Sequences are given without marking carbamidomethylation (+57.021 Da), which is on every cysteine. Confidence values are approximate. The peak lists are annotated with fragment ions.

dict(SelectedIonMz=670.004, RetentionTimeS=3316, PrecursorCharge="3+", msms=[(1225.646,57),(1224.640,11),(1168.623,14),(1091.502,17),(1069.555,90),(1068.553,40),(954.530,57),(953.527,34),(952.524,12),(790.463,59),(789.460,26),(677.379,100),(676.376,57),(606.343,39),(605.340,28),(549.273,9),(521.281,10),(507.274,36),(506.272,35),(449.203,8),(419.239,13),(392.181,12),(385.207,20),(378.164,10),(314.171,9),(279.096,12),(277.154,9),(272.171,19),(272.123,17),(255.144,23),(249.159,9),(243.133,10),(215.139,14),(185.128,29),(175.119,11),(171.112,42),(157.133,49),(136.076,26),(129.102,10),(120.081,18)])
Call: unknown

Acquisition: Digestion: trypsin. Precursors were fragmented using HCD; instrument: Q Exactive.